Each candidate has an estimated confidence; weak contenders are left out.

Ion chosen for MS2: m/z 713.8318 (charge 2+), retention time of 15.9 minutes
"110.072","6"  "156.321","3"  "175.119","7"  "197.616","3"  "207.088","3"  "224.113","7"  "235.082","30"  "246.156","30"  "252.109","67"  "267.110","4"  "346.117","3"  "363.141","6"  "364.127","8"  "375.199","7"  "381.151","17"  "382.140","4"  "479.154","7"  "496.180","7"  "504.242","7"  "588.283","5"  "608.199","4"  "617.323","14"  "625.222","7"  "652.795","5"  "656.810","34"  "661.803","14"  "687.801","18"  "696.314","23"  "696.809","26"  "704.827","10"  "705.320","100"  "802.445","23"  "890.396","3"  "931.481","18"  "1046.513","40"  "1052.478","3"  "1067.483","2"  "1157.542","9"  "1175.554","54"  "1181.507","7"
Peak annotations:
- precursor-NH3 2+, 705.32
- b2, 252.11
- y10, 1175.55
- y9, 1046.51
- y11 2+, 656.81
- y2, 246.16
- b2-NH3, 235.08
- y7, 802.45
- y8, 931.48
- b3, 381.15
- y5, 617.32
- precursor-H2O 2+, 704.83
- y10-H2O, 1157.54
- b3-NH3, 364.13
- y3, 375.20
- b10, 1181.51
- y4, 504.24
- y1, 175.12
- b5, 625.22
- a2, 224.11
- b4, 496.18
- b4-NH3, 479.15
- imm. H, 110.07
- b3-H2O, 363.14
- y10 2+, 588.28
- int HE, 267.11
- b5-NH3, 608.20
Rank 1: NHEDEGKLEEAR (confidence 99%)
Error: +0.4 ppm
Bonds covered: 10 of 11
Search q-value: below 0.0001
From protein: Serine hydroxymethyltransferase (glyA, A0ABM5M243)
Taxon: Bacillus atrophaeus
Measured neutral mass: 1425.649 Da

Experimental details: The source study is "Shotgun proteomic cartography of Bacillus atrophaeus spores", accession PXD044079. Sample: Bacillus atrophaeus ATCC 9372. Sample details: strain: ATCC 9372; material: spores; extract: SDS-PAGE single band, trypsin digest. Enzyme used for proteolysis: trypsin. Run on Q Exactive HF.